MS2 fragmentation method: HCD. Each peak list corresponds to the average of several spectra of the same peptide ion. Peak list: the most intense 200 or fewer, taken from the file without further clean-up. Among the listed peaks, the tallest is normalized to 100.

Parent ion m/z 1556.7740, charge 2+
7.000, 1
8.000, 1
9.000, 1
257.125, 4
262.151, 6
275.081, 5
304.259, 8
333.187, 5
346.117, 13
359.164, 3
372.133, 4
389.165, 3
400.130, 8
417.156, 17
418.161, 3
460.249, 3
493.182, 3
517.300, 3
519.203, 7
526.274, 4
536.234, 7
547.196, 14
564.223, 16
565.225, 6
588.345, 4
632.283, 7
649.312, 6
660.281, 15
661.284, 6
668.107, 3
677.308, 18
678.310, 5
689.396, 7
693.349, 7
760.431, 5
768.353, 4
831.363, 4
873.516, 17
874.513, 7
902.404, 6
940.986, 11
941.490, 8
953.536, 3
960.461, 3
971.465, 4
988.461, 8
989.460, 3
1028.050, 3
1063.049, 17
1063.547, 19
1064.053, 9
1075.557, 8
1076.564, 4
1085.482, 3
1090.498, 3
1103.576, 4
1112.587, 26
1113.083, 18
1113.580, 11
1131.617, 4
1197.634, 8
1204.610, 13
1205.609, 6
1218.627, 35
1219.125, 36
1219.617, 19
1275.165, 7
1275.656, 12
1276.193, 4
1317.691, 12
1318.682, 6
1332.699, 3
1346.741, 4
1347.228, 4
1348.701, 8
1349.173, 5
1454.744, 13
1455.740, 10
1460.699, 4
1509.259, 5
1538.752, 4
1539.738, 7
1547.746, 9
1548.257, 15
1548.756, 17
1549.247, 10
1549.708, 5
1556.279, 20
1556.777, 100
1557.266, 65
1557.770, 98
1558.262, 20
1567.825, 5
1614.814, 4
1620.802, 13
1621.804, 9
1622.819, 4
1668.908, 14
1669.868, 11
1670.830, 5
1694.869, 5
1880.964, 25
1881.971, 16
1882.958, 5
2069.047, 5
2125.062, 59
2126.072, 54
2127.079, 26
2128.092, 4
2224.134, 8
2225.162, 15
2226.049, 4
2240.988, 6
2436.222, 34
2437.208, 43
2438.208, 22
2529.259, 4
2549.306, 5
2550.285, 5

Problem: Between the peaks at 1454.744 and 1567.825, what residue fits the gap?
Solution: The spacing comes out at 113.081. That corresponds to leucine or isoleucine (L/I), residue mass 113.084.

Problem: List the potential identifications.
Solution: C[+57.0215]NAAFLPDVPFPDTLHLESDLATALAASR (prob. 99%)

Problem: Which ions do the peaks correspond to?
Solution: 257.125 internal NAA; 262.151 y2; 275.081 b2; 333.187 y3; 346.117 b3; 389.165 a4; 400.130 b4-NH3; 417.156 b4; 418.161 b4 13C; 517.300 y5; 536.234 a5; 547.196 b5-NH3; 564.223 b5; 565.225 b5 13C; 588.345 y6; 649.312 a6; 660.281 b6-NH3; 661.284 b6-NH3 13C; 677.308 b6; 678.310 b6 13C; 689.396 y7; 760.431 y8; 873.516 y9; 874.513 y9 13C; 940.986 y18²⁺; 941.490 y18²⁺ 13C; 960.461 a9; 988.461 b9; 989.460 b9 13C; 1063.049 y20²⁺; 1063.547 y20²⁺ 13C; 1064.053 y20²⁺ 13C2; 1075.557 y11; 1076.564 y11 13C; 1103.576 y21-H2O²⁺; 1112.587 y21²⁺; 1113.083 y21²⁺ 13C; 1113.580 y21²⁺ 13C2; 1204.610 y12; 1205.609 y12 13C; 1218.627 y23²⁺; 1219.125 y23²⁺ 13C; 1219.617 y23²⁺ 13C2; 1275.165 y24²⁺; 1275.656 y24²⁺ 13C; 1317.691 y13; 1318.682 y13 13C; 1348.701 y25²⁺; 1454.744 y14; 1455.740 y14 13C; 1460.699 b28-H2O²⁺; 1547.746 precursor-H2O²⁺; 1548.257 precursor-H2O²⁺ 13C; 1548.756 precursor-H2O²⁺ 13C2; 1549.247 precursor-H2O²⁺ 13C3; 1556.777 precursor²⁺; 1557.266 precursor²⁺ 13C; 1557.770 precursor²⁺ 13C2; 1558.262 precursor²⁺ 13C3; 1567.825 y15; 1668.908 y16; 1880.964 y18; 1881.971 y18 13C; 1882.958 y18 13C2; 2224.134 y21; 2225.162 y21 13C; 2436.222 y23; 2437.208 y23 13C; 2438.208 y23 13C2; 2549.306 y24; 2550.285 y24 13C

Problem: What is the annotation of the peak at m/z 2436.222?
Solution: Ion y23 is the peak at m/z 2436.222: the last 23 residues (PDVPFPDTLHLESDLATALAASR), charge 1+.